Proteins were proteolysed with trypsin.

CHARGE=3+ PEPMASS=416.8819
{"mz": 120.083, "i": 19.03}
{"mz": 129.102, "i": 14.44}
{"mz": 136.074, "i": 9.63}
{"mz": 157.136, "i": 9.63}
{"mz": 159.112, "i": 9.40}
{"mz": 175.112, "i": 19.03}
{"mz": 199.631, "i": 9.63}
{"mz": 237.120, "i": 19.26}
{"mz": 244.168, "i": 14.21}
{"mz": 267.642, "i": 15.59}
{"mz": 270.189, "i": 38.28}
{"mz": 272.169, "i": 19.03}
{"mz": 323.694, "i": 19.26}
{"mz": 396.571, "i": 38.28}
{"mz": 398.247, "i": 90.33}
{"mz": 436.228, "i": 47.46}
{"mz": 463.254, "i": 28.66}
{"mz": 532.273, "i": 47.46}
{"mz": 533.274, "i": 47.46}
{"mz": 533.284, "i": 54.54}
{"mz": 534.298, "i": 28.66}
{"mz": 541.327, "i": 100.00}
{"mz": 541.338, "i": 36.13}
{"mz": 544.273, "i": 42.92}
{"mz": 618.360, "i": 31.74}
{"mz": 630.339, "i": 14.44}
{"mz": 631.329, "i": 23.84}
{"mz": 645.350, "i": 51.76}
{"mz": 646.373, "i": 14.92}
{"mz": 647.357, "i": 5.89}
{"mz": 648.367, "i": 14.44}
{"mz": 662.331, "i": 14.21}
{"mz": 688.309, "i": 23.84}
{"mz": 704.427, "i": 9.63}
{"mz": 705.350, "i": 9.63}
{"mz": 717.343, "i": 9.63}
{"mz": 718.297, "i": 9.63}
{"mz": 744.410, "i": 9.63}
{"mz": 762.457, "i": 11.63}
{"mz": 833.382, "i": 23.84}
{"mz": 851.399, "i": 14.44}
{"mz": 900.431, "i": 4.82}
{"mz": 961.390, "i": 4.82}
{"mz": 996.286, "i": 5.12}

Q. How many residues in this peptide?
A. Number of residues: 10.

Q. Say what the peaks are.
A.
120.08 immonium F
129.10 y1-H2O
136.07 immonium Y
199.63 b3^2+
270.19 b2
398.25 b3
544.27 y4
618.36 b5
631.33 y5
688.31 y6
705.35 b6
833.38 y7-H2O
851.40 y7

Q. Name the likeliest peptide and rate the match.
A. RIQYGSFSYK (almost certain)

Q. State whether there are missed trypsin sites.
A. The count is 1, after R1.

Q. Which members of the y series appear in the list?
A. y4, y5, y6 and y7.

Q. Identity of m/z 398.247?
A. m/z 398.247: b3, the first 3 residues (RIQ), charge 1+.

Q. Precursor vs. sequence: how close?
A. The mass error is -4.8 ppm, as the calculated m/z is 416.8839.